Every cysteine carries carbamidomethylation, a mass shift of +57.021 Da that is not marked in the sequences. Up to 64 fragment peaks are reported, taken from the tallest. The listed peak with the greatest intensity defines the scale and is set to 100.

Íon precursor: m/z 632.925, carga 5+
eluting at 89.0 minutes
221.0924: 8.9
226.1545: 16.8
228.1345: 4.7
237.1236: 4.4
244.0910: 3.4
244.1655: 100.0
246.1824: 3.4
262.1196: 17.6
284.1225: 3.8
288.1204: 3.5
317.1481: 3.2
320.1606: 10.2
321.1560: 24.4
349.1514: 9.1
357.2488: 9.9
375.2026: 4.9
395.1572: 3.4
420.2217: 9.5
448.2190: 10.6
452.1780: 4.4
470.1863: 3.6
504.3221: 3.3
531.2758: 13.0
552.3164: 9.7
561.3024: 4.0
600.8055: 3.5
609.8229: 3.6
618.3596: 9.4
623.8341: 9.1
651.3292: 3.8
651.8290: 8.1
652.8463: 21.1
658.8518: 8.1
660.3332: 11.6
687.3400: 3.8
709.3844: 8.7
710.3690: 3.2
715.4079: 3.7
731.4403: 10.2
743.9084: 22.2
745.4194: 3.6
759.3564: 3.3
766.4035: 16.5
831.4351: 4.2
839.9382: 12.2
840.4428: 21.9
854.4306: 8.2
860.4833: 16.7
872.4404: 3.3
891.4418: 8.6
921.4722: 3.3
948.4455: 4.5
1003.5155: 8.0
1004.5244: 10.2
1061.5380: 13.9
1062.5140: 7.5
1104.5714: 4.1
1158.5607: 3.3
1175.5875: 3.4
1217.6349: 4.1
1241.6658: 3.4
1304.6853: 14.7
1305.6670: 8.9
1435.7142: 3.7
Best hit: GAGYVLKDQATNTYFNISDNKEINFLPK (near certain)
Modified residues: none; Explained intensity: 69%; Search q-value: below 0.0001; Species: Streptococcus mutans; Observed mass: 3159.589 Da; Order taken from the database: G1-Y4, K7-A10, N12-T13, D19-K21, P27-K28
Explained peaks: int(GY) (221.0924), y2-H2O (226.1545), int(NI) (228.1345), int(DQ) (244.0910), y2 (244.1655), int(FN) (262.1196), int(GYV) (320.1606), a4 (321.1560), b4 (349.1514), y3 (357.2488), int(FNI) (375.2026), a5 (420.2217), b5 (448.2190), y4 (504.3221), b6 (561.3024), b12-H2O++ (600.8055), y5 (618.3596), b13-H2O++ (651.3292), b13-NH3++ (651.8290), y11++ (652.8463), b13++ (660.3332), y12++ (709.3844), y6 (731.4403), y13++ (766.4035), y14-NH3++ (831.4351), y14++ (839.9382), y14++ 13C (840.4428), y7 (860.4833), y15++ (921.4722), b10 (1003.5155), b11 (1104.5714), y10 (1217.6349), y11 (1304.6853)

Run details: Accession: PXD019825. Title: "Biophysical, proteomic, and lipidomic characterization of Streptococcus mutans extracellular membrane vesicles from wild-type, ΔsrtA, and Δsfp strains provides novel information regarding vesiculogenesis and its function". Sample origin: Streptococcus mutans serotype C. Protease for the digest: trypsin. The peptides were measured on Q Exactive HF.